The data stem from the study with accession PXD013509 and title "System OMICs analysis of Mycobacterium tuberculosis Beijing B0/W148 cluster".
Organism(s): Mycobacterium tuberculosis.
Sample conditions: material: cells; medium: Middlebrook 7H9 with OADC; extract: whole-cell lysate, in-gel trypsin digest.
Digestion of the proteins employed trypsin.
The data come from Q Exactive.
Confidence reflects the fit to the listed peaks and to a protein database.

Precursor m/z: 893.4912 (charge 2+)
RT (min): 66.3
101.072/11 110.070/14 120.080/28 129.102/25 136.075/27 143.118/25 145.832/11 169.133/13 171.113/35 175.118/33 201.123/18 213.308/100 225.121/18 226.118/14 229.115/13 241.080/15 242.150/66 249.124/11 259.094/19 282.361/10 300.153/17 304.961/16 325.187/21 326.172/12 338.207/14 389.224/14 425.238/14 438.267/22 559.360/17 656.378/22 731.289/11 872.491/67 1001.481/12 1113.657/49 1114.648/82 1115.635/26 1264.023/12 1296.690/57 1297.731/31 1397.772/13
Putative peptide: IQFTPDLVPTDIIGTR, probability 90%
PTMs: none | Molecular formula: C81H132N20O25 | Theoretical neutral mass: 1784.9672 Da | Precursor error: +0.3 ppm | Share of listed intensity explained: 35% | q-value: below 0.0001 | Protein: Chaperone MoxR1 (moxR1, Q79FN7) | Protein positions: 102-117 | Organism: Mycobacterium tuberculosis | Order not shown by the fragments: I1-Q2, P5-V8, P9-D11, I12-T15
Interpreted peaks: {"101.072": "imm. Q", "120.080": "imm. F", "175.118": "y1", "225.121": "b2-NH3", "242.150": "b2", "326.172": "internal-PDL", "389.224": "b3", "559.360": "y5", "656.378": "y6-H2O", "872.491": "y8", "1296.690": "y12", "1397.772": "y13"}